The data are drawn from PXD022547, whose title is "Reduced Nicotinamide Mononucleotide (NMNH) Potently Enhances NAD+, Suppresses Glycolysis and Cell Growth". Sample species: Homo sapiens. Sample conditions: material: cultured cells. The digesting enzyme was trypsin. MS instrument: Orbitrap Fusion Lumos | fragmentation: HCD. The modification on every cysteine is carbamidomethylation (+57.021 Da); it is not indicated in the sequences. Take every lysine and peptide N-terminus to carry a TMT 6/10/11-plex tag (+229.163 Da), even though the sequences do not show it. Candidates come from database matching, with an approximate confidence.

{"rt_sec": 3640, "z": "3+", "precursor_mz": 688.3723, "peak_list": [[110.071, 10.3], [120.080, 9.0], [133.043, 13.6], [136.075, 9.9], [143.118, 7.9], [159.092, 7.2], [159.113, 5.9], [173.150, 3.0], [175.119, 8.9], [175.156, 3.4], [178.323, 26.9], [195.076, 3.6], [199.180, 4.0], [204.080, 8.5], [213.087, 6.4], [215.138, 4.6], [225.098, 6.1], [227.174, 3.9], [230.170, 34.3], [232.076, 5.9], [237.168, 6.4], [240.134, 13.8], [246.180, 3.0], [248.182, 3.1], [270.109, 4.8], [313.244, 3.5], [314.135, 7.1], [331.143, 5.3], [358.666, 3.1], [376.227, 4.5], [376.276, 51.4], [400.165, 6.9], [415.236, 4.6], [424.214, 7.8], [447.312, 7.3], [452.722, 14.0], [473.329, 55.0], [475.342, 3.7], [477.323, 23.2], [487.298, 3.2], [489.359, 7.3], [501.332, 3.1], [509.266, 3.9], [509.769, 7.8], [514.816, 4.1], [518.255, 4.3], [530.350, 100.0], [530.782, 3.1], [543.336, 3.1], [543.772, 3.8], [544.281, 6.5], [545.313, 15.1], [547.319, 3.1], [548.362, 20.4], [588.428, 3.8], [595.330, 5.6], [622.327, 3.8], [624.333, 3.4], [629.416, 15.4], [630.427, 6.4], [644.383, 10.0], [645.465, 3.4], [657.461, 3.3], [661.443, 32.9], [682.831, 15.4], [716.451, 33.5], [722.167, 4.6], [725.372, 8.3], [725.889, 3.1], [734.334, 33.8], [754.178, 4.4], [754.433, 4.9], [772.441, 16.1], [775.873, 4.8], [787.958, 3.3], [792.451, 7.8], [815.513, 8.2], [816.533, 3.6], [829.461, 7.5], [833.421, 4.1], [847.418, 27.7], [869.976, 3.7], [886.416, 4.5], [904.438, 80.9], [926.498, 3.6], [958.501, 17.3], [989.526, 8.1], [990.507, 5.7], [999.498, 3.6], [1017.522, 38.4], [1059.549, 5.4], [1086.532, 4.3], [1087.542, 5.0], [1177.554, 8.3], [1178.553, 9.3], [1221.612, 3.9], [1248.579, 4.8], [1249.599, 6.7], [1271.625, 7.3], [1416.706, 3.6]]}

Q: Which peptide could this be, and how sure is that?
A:
1) QCSELGICAVSVGPK: 99%

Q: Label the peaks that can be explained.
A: [(133.043, "C(cam) immonium"), (204.080, "internal-CA-CO"), (230.170, "intact tag"), (232.076, "internal-CA"), (237.168, "y2^2"), (331.143, "internal-GIC"), (376.276, "y1"), (473.329, "y2"), (518.255, "b2"), (530.350, "y3"), (629.416, "y4"), (716.451, "y5"), (734.334, "b4"), (815.513, "y6"), (847.418, "b5"), (904.438, "b6"), (989.526, "a7"), (1017.522, "b7"), (1177.554, "b8"), (1178.553, "b8 isotope"), (1248.579, "b9")]
Probably co-isolated: SVEVQGETETIIATK/3 at m/z 688.39, with y2 477.323, b3 545.313, y3 548.362, b4 644.383, y4 661.443, b5 772.441, b6 829.461, b7 958.501, b8 1059.549